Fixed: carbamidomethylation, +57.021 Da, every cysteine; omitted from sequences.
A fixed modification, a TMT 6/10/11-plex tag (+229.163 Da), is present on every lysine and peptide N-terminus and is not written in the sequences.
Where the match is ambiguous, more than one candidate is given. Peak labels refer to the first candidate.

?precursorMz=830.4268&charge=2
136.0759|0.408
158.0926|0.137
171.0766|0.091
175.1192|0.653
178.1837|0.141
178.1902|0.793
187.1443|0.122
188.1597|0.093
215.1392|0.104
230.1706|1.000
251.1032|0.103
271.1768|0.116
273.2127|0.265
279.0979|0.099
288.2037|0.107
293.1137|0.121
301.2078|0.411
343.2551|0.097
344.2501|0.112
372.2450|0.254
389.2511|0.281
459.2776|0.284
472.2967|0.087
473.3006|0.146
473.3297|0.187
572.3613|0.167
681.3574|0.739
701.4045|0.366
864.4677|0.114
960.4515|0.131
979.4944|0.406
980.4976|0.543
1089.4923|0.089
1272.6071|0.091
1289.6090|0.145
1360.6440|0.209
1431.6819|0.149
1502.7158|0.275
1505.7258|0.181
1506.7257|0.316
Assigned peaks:
y1+ +R	175.1192
y2+ +I	288.2037
y3+ +T	389.2511
y5+ +YE	681.3574
b1+ +A	301.2078
b2+ +A	372.2450
b3+ +S	459.2776
b4+ +L	572.3613
b5+ +E	701.4045
b6+ +Y	864.4677
b7+ +D	979.4944
y1-NH3+	158.0926
y2-NH3+	271.1768
a1+	273.2127
a2+	344.2501
TI-CO internal	187.1443
TI internal	215.1392
YD-CO internal	251.1032
YD internal	279.0979
EY internal	293.1137
Y immonium	136.0759
cleaved tag	230.1706
Best hit: AASLEYDYETIR [99%]
Modifications: only the fixed ones; Monoisotopic mass: 1658.8355 Da; Precursor mass error: +2.2 ppm; Share of listed intensity explained: 63%; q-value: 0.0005; From protein: Membrane-bound acylglycerophosphatidylinositol O-acyltransferase MBOAT7 (MBOAT7, Q96N66); Residues whose order the peaks leave open: Y8-E9

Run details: Sample source (organism): Homo sapiens. Peptides were produced with trypsin as the protease. The fragmentation method was HCD, and the measurements were made on Q Exactive.